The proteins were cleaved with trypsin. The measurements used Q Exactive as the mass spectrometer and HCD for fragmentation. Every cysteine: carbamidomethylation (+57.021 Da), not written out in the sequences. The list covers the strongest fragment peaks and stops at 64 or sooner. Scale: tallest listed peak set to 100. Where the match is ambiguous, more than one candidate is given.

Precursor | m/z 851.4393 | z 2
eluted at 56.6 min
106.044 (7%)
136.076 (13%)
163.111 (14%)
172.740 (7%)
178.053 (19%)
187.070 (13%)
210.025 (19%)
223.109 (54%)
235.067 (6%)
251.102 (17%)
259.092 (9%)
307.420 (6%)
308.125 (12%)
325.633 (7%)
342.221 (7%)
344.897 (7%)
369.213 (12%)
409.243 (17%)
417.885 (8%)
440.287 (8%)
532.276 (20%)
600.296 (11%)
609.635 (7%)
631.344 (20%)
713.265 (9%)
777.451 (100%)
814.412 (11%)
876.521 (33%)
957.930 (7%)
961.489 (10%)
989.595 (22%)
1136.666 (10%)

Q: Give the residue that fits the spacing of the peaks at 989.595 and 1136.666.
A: That is a gap of 147.071, so it matches phenylalanine (F) (residue mass 147.068).

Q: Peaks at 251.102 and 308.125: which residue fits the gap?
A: A difference of 57.023 is observed; it matches glycine (G), residue mass 57.021.

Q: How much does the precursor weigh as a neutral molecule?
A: 1700.864 Da, the result of (m/z minus 1.00728) times 2.

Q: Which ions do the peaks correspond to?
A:
ion	m/z
y3	409.243
y7	777.451
y8	876.521
y9	989.595
y10	1136.666
b2	251.102
b3	308.125
b6	713.265
a2	223.109
internal GE	187.070
internal EE	259.092
internal PTGI	369.213
internal PTGIY	532.276
internal PTGIYV	631.344
imm(Y)	136.076

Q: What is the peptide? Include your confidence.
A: SYGEEFLVPTGIYVK (prob. 99%)

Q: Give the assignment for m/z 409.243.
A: The peak at m/z 409.243 is assigned to y3, which represents the last 3 residues (YVK), charge 1+.